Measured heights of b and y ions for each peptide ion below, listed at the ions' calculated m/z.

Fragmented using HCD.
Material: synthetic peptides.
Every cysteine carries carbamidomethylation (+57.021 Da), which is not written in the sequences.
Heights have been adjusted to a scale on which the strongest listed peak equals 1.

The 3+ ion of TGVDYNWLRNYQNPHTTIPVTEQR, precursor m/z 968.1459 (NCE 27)
ion 175.119: 0.128 [y1]
ion 303.178: 0.241 [y2]
ion 373.172: 0.069 [b4]
ion 591.317: 0.119 [y10 2+]
ion 639.844: 0.346 [y11 2+]
ion 696.865: 0.083 [y12 2+]
ion 729.389: 1.000 [y6]
ion 812.879: 0.129 [b13 2+]
ion 842.473: 0.175 [y7]
ion 929.935: 0.231 [b15 2+]
ion 943.521: 0.429 [y8]
ion 949.441: 0.055 [b8]
ion 980.458: 0.275 [b16 2+]
ion 1030.982: 0.190 [b17 2+]
ion 1034.040: 0.109 [y17 2+]
ion 1044.568: 0.521 [y9]
ion 1087.524: 0.254 [b18 2+]
ion 1105.542: 0.092 [b9]
ion 1127.080: 0.091 [y18 2+]
ion 1181.627: 0.083 [y10]
ion 1184.101: 0.070 [y19 2+]
ion 1265.633: 0.069 [y20 2+]
ion 1278.680: 0.169 [y11]
ion 1300.630: 0.152 [b22 2+]
ion 1323.146: 0.076 [y21 2+]
ion 1392.723: 0.080 [y12]
ion 1510.707: 0.123 [b12]
ion 1624.750: 0.393 [b13]

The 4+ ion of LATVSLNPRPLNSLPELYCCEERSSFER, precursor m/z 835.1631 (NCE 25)
ion 175.119: 0.035 [y1]
ion 185.128: 0.240 [b2]
ion 286.176: 0.169 [b3]
ion 385.245: 0.030 [b4]
ion 391.201: 0.036 [y6 2+]
ion 455.723: 0.019 [y7 2+]
ion 472.277: 0.024 [b5]
ion 621.266: 0.127 [y14 3+]
ion 682.388: 0.024 [b13 2+]
ion 699.404: 0.010 [b7]
ion 761.806: 0.027 [y11 2+]
ion 818.348: 0.050 [y12 2+]
ion 880.416: 0.334 [y21 3+]
ion 882.869: 0.019 [y13 2+]
ion 918.431: 0.269 [y22 3+]
ion 931.396: 0.466 [y14 2+]
ion 952.557: 0.010 [b9]
ion 956.125: 0.211 [y23 3+]
ion 985.136: 1.000 [y24 3+]
ion 987.938: 0.007 [y15 2+]
ion 1012.164: 0.009 [b26 3+]
ion 1018.159: 0.281 [y25 3+]
ion 1031.454: 0.022 [y16 2+]
ion 1051.841: 0.498 [y26 3+]
ion 1075.520: 0.138 [y27 3+]
ion 1088.475: 0.008 [y17 2+]
ion 1193.544: 0.024 [y19 2+]
ion 1476.853: 0.023 [b14]

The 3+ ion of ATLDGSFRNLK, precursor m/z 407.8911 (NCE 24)
ion 147.113: 0.055 [y1]
ion 173.092: 0.130 [b2]
ion 260.197: 0.007 [y2]
ion 411.235: 0.201 [y7 2+]
ion 468.749: 0.362 [y8 2+]
ion 525.291: 1.000 [y9 2+]
ion 530.341: 0.011 [y4]
ion 538.280: 0.012 [b10 2+]
ion 575.814: 0.327 [y10 2+]
ion 677.409: 0.009 [y5]
ion 821.463: 0.024 [y7]
ion 936.490: 0.023 [y8]

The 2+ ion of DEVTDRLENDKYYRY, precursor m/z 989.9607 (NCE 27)
ion 245.077: 0.069 [b2]
ion 710.354: 0.797 [y10 2+]
ion 716.321: 0.047 [b6]
ion 792.404: 0.902 [y5]
ion 867.926: 0.374 [y13 2+]
ion 899.424: 0.402 [b14 2+]
ion 907.431: 0.063 [y6]
ion 932.447: 1.000 [y14 2+]
ion 958.448: 0.144 [b8]
ion 1021.474: 0.117 [y7]
ion 1072.491: 0.054 [b9]
ion 1187.517: 0.649 [b10]
ion 1263.600: 0.056 [y9]